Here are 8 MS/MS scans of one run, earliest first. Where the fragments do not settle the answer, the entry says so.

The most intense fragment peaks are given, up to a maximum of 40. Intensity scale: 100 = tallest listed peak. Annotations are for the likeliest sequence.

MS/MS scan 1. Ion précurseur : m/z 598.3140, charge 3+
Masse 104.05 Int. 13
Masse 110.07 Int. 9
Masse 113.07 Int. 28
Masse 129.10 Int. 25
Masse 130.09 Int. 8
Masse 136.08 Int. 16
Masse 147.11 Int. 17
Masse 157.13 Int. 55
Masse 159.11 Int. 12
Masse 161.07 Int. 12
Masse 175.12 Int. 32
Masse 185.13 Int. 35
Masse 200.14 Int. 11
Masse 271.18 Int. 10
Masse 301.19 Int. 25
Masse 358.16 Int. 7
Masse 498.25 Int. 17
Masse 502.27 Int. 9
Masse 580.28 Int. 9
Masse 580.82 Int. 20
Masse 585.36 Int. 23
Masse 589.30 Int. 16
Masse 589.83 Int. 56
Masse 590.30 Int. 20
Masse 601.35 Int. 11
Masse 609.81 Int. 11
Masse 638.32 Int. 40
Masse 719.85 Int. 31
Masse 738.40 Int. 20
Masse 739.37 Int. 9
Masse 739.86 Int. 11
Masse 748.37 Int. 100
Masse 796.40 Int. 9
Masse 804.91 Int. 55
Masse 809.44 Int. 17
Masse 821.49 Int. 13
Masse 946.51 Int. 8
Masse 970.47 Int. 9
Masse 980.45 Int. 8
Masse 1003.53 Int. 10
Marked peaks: 110.07 -> imm(H); 136.08 -> imm(Y); 157.13 -> a(2); 175.12 -> y(1); 185.13 -> b(2); 271.18 -> y(2)-NH3; 502.27 -> y(9)^2; 601.35 -> y(5); 609.81 -> y(11)^2; 638.32 -> y(12)^2; 719.85 -> y(13)^2; 738.40 -> y(6); 748.37 -> y(14)^2; 796.40 -> y(15)-NH3^2; 804.91 -> y(15)^2; 809.44 -> y(7); 1003.53 -> y(9)
Match: AIIGYGSQGHAHAQNLR - high
Bond coverage: 10 of 16

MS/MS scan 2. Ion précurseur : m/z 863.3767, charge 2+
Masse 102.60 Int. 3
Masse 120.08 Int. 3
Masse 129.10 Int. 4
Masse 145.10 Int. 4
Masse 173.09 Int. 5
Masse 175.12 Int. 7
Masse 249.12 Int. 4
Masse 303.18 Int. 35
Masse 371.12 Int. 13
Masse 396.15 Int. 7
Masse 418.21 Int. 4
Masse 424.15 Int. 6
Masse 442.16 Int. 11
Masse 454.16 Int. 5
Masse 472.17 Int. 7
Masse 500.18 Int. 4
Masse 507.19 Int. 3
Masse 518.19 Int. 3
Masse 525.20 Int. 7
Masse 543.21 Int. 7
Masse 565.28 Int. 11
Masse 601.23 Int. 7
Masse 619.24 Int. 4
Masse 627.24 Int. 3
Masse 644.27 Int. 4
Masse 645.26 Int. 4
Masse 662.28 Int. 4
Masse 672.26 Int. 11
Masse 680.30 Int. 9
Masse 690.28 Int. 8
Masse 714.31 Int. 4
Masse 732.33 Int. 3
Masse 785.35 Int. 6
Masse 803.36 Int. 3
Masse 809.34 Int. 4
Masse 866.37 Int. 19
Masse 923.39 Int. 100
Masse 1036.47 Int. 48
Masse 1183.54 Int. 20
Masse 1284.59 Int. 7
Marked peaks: 120.08 -> imm(F); 145.10 -> a(2); 173.09 -> b(2); 175.12 -> y(1); 249.12 -> TF internal; 303.18 -> y(2); 371.12 -> TN(-17.03)GD internal; 418.21 -> y(3); 424.15 -> b(5)-H2O; 442.16 -> b(5); 525.20 -> b(6)-H2O; 543.21 -> b(6); 565.28 -> y(4); 662.28 -> a(7); 672.26 -> b(7)-H2O; 680.30 -> y(5); 690.28 -> b(7); 785.35 -> b(8)-H2O; 803.36 -> b(8); 809.34 -> y(6); 866.37 -> y(7); 923.39 -> y(8); 1036.47 -> y(9); 1183.54 -> y(10); 1284.59 -> y(11)
Match: ATN(-17.03)GDTFLGGEDFDQR - medium

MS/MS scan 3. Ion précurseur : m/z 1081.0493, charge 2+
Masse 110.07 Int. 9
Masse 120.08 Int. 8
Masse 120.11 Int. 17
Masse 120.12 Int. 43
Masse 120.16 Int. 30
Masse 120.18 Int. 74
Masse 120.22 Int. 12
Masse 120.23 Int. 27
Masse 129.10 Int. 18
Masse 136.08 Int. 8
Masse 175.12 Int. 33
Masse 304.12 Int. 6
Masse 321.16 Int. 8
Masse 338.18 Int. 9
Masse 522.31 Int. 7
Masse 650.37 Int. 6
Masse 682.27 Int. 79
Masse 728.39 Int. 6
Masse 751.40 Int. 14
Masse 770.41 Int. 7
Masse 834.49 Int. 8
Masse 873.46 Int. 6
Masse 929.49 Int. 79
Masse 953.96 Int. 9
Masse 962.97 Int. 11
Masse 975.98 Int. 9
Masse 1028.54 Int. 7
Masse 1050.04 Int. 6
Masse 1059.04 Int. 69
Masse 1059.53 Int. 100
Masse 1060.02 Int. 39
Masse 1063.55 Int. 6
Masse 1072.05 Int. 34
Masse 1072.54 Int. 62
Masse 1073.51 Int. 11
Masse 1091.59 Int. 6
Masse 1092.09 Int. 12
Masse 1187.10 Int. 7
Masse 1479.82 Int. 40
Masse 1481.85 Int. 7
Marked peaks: 136.08 -> imm(Y); 175.12 -> y(1); 304.12 -> b(3); 321.16 -> y(2)-NH3; 338.18 -> y(2); 522.31 -> y(4); 650.37 -> y(5); 682.27 -> b(7); 834.49 -> y(7); 929.49 -> y(18)^2; 1072.05 -> p-H2O^2; 1072.54 -> p-NH3^2; 1479.82 -> y(14)
Match: TSDIAGDGTTTATILAQAIYR with a sodium ion in place of a proton (+21.982 Da) (unlocalised) - low

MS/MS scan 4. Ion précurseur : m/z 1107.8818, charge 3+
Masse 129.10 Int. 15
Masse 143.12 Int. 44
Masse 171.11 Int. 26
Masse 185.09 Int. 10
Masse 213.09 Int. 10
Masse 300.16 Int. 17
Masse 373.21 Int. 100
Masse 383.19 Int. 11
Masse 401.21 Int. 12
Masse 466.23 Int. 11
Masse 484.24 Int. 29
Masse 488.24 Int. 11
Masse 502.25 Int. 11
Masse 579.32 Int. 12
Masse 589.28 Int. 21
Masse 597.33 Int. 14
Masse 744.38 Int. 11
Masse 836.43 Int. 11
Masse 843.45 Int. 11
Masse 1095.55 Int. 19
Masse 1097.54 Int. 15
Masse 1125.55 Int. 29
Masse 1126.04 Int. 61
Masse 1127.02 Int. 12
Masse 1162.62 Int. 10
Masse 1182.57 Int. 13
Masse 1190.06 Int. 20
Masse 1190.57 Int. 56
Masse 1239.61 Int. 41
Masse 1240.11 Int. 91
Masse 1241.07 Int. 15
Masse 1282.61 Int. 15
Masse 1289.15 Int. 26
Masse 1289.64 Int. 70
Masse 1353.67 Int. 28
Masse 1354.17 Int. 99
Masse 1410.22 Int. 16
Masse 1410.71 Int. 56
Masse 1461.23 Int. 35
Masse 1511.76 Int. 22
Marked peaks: 129.10 -> y(1)-H2O; 143.12 -> a(2); 171.11 -> b(2); 300.16 -> b(3); 373.21 -> y(3); 383.19 -> b(4)-H2O; 401.21 -> b(4); 484.24 -> b(5)-H2O; 488.24 -> y(4); 502.25 -> b(5); 589.28 -> y(5); 597.33 -> b(6)-H2O; 744.38 -> b(7); 836.43 -> y(14)^2; 843.45 -> b(8); 1095.55 -> y(9); 1125.55 -> y(19)^2; 1126.04 -> y(19)^2+i; 1182.57 -> y(10); 1190.06 -> y(20)^2; 1190.57 -> y(20)^2+i; 1239.61 -> y(21)^2; 1240.11 -> y(21)^2+i; 1289.15 -> y(22)^2; 1289.64 -> y(22)^2+i
Match: GLETTLEVVEGMQFDRGYLSPYFVTDPEK via the M+1 peak - high
Bond coverage: 14 of 28

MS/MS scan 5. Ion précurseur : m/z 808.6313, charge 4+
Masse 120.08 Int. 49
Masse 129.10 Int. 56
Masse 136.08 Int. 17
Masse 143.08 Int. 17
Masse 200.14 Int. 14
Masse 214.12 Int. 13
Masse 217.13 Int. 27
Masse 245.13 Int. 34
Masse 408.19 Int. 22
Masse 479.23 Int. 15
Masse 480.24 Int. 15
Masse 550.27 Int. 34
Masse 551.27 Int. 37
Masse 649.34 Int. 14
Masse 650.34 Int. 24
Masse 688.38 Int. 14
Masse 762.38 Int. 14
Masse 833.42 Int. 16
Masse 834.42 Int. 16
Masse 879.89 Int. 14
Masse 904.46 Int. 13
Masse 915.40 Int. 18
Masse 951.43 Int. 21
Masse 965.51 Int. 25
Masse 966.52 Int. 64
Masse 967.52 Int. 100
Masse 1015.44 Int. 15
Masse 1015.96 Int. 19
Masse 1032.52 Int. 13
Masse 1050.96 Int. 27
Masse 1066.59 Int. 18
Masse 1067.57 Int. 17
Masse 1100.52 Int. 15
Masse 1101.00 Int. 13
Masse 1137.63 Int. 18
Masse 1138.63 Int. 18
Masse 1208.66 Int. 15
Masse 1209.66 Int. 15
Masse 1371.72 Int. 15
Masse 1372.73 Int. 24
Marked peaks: 120.08 -> imm(F); 129.10 -> y(1)-H2O; 200.14 -> b(2); 214.12 -> AAA internal; 762.38 -> b(8); 833.42 -> b(9); 834.42 -> b(9)+i; 879.89 -> y(18)^2; 904.46 -> b(10); 915.40 -> y(19)^2; 1015.44 -> y(21)^2; 1032.52 -> b(11); 1050.96 -> y(22)^2; 1100.52 -> y(23)^2
Match: AKSDAAFAAAQVAEAAAAEAGFADTALNDAAQGK plus a calcium ion in place of two protons (+37.947 Da), site not determined - low

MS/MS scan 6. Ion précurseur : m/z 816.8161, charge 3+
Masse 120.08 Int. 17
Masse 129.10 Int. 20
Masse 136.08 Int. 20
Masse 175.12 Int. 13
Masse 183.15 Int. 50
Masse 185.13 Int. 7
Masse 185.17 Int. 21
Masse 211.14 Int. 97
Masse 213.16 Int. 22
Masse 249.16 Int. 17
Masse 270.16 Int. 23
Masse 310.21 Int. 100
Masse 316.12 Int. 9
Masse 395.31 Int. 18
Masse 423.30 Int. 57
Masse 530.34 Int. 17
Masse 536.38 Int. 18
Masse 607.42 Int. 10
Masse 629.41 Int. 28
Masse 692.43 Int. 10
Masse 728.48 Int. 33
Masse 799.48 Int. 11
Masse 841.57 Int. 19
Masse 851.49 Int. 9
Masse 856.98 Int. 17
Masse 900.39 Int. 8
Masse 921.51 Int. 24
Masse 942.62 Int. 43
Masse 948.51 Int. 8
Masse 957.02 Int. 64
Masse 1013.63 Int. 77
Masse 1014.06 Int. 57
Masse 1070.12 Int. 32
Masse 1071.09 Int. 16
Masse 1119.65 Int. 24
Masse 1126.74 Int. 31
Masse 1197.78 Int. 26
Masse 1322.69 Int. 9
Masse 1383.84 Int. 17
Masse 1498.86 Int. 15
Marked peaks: 175.12 -> y(1); 183.15 -> a(2); 185.13 -> IA internal; 185.17 -> LV-CO internal; 211.14 -> b(2); 213.16 -> LV internal; 310.21 -> b(3); 316.12 -> AED internal; 395.31 -> a(4); 423.30 -> b(4); 530.34 -> y(4); 536.38 -> b(5); 607.42 -> b(6); 629.41 -> y(5); 692.43 -> y(13)^2; 728.48 -> y(6); 799.48 -> y(15)^2; 841.57 -> y(7); 851.49 -> b(8); 856.98 -> y(16)^2; 921.51 -> y(17)^2; 942.62 -> y(8); 948.51 -> y(18)-NH3^2; 957.02 -> y(18)^2; 1070.12 -> y(20)^2; 1119.65 -> y(21)^2; 1126.74 -> y(10); 1197.78 -> y(11); 1322.69 -> b(13); 1383.84 -> y(13); 1498.86 -> y(14)
Match: PLVIIAEDVDGEALATLVVNKLR - high
Bond coverage: 17 of 22

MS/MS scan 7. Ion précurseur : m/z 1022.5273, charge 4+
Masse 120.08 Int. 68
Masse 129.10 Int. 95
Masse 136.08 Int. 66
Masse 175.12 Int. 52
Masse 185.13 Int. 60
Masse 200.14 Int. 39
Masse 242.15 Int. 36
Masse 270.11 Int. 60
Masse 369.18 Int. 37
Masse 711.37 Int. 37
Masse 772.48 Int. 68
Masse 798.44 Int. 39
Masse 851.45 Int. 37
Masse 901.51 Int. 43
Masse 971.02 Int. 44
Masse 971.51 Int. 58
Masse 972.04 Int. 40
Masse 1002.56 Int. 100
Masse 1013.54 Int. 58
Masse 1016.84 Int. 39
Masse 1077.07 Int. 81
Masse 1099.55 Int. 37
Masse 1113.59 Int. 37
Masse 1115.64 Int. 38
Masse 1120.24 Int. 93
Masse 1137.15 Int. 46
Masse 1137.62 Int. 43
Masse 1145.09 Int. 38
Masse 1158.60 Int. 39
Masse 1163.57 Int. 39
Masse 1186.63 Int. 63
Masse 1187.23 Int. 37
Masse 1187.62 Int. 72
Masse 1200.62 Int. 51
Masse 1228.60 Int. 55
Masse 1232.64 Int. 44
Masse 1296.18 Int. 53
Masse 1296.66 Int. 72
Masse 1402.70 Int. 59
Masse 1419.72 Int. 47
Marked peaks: 136.08 -> imm(Y); 175.12 -> y(1); 270.11 -> b(3)-H2O; 369.18 -> b(4)-H2O; 711.37 -> b(7)-H2O; 772.48 -> y(7); 901.51 -> y(8); 1002.56 -> y(9); 1115.64 -> y(10); 1120.24 -> y(30)^3; 1163.57 -> b(21)^2; 1200.62 -> y(32)^3
Match: EGTVTQIPILTM(+15.99)PDDDITHPIPDLTGYITEGQIVLSR + a sodium ion in place of a proton (+21.982 Da) (site open) - very low; EGTVTQIPILTMPDDDITH(+15.99)PIPDLTGYITEGQIVLSR and a sodium ion in place of a proton (+21.982 Da), position not fixed by the fragments - very low

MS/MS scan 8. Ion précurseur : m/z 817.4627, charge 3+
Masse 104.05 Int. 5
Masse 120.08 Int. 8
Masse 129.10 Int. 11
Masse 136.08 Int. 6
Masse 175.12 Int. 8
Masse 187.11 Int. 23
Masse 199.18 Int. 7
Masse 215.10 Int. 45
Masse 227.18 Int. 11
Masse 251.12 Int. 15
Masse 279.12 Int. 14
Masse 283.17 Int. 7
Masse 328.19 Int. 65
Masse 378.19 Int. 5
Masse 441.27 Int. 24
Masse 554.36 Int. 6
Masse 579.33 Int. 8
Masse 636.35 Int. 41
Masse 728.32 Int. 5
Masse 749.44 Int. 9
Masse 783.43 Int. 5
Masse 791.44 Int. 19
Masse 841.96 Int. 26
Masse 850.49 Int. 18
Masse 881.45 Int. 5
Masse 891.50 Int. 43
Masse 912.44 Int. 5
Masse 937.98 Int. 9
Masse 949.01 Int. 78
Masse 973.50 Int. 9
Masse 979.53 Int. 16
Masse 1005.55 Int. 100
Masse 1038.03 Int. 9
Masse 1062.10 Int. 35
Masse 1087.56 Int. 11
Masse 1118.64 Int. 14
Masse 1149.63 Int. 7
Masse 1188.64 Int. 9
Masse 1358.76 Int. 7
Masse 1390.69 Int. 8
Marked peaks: none made
Match: unidentified

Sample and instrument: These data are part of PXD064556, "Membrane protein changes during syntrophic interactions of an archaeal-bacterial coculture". Organisms in this study: Nitratidesulfovibrio vulgaris str. Hildenborough and Methanococcus maripaludis S2. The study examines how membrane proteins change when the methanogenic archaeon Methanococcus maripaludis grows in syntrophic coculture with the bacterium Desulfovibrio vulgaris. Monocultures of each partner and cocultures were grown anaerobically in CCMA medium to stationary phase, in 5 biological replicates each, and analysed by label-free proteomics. Sample conditions: material: whole cells; medium: CCMA medium, anaerobic, 37 °C; time: stationary phase. The proteins had been digested by trypsin. The instrument was Orbitrap Exploris 480, and the fragmentation method was HCD.